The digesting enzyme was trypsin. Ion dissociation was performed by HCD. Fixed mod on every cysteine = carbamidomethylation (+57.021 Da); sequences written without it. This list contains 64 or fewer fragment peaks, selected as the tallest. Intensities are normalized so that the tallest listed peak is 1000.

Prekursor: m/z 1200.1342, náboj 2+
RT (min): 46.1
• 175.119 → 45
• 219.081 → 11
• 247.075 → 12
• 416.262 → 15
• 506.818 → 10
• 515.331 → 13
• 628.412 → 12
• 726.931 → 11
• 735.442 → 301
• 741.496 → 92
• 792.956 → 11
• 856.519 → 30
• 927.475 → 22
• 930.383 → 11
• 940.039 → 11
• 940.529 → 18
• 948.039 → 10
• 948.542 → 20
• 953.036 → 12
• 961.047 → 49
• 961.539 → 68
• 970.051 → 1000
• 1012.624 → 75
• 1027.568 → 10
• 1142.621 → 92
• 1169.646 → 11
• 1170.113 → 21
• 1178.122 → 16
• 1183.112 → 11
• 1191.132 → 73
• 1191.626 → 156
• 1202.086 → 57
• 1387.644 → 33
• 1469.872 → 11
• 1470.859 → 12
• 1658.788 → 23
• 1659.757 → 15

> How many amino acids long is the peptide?
Length: 21 residues.

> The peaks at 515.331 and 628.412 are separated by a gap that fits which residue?
The gap comes to 113.081. The residue that fits is leucine or isoleucine (L/I), residue mass 113.084.

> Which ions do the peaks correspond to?
y1: 175.12
y3: 416.26
y4: 515.33
y5: 628.41
y6: 741.50
y7: 856.52
y8: 1012.62
y12: 1469.87
y12^2: 735.44
y13^2: 792.96
y17^2: 970.05
y18^2: 1027.57
y20^2: 1142.62
b2: 247.08
b9: 930.38
b13: 1387.64
b15: 1658.79
y12-NH3^2: 726.93
y17-H2O^2: 961.05
y17-NH3^2: 961.54
a2: 219.08
parent-H2O^2: 1191.13
parent-NH3^2: 1191.63

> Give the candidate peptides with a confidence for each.
DMVDPVTGDKLTDRDIIVLQR
Confidence: confident

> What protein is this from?
Nitric oxide synthase-interacting protein (NOSIP, Q9Y314), residues 258 to 278.

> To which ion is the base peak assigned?
m/z 970.051 is labelled y17^2, which refers to the last 17 residues (PVTGDKLTDRDIIVLQR), charge 2+.